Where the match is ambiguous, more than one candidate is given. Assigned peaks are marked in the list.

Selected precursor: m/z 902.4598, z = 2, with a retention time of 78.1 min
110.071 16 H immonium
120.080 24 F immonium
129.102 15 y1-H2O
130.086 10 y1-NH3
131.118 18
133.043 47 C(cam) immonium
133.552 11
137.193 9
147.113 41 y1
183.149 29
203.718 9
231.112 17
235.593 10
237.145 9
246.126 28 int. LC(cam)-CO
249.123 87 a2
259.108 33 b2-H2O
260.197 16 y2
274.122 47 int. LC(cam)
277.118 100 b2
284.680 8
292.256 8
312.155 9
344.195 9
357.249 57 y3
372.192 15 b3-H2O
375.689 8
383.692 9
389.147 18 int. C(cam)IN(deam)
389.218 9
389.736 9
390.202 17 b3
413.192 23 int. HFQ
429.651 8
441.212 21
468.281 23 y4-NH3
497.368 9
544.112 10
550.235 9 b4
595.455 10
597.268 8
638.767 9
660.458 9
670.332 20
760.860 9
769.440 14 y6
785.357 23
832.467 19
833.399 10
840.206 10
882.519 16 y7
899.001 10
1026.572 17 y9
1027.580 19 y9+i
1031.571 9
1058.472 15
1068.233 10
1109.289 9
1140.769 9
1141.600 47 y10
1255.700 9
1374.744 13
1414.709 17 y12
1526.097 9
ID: EFLC(cam)IN(deam)GSIHFQPLK
Estimated confidence: confident, 99%
Elemental formula: C83H126N20O23S; Precursor error: +1.4 ppm; Source protein: Titin (TTN, Q8WZ42); Protein's organism: Homo sapiens; Stretches of unproven order: E1-F2, G7-S8, H10-Q12

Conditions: Sample source (organism): Homo sapiens. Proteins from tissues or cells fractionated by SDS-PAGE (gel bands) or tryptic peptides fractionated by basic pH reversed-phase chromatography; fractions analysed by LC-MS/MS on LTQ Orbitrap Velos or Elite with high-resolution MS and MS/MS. Protein digestion was performed with trypsin. Spectra were acquired by HCD fragmentation.